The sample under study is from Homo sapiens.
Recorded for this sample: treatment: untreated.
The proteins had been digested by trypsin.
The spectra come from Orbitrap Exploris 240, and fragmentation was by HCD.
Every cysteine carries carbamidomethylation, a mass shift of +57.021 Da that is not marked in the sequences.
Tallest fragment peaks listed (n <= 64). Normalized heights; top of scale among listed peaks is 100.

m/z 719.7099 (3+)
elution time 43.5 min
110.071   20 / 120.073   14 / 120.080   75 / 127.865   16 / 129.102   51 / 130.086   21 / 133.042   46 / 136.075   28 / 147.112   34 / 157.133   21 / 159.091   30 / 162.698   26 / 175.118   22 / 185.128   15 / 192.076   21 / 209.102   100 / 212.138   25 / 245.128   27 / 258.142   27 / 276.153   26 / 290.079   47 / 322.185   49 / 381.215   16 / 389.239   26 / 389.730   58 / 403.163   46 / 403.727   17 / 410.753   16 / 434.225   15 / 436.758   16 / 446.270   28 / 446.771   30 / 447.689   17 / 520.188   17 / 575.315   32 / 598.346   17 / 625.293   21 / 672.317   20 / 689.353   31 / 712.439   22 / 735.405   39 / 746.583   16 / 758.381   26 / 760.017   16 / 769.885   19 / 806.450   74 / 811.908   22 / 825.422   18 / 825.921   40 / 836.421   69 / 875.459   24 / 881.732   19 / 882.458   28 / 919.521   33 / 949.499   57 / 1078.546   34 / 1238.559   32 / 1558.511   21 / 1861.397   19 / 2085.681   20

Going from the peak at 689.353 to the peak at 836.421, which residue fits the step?
Taking the difference yields 147.068, in agreement with phenylalanine (F), residue mass 147.068.

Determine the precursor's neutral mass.
Subtract 1.00728 from the m/z and multiply the result by 3: 2156.108 Da.

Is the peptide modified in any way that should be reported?
None.

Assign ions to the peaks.
y1 +K 147.112 | y2 +E 276.153 | y3 +L 389.239 | y4 +W 575.315 | y5 +N 689.353 | y6 +F 836.421 | y7 +L 949.499 | y8 +E 1078.546 | y9 +C 1238.559 | b2 +AH 209.102 | b3 +I 322.185 | b7 735.405 | b8 +A 806.450 | b8(2+) 403.727 | b9 +L 919.521 | y1-H2O 129.102 | y1-NH3 130.086 | y2-H2O 258.142 | int. AL-CO 157.133 | int. AL 185.128 | int. CE 290.079 | int. LCE 403.163 | immonium H 110.071 | immonium F 120.080 | immonium C(cam) 133.042 | immonium W 159.091

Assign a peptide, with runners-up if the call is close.
AHIKDAVALCELFNWLEK (99%)